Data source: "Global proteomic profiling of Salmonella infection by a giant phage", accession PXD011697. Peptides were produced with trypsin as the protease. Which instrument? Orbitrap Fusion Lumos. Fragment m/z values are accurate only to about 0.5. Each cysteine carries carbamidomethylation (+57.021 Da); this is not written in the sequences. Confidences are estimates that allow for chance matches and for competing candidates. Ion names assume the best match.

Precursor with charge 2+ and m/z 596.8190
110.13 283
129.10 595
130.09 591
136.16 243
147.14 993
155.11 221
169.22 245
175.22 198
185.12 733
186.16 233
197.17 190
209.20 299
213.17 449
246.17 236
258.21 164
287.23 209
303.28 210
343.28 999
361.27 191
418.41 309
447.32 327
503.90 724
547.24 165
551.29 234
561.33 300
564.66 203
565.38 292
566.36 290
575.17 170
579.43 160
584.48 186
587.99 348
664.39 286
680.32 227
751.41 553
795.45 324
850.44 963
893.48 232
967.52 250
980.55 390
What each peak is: y1 +K = 147.14; y2 +V = 246.17; y3 +P = 343.28; y6 +AAV = 584.48; y7^2 +H = 361.27; y9 +GD = 893.48; y9^2 = 447.32; y10^2 +L = 503.90; y11^2 +D = 561.33; b7 = 680.32; b8 +A = 751.41; b9 +V = 850.44; y1-H2O = 129.10; b2-H2O = 169.22; precursor-H2O^2 = 587.99; immonium H = 110.13
Sequences that fit: {"ADLGDHAAVPVK": 0.99}
Share of listed intensity explained: 52%
Bonds covered: 10 of 11
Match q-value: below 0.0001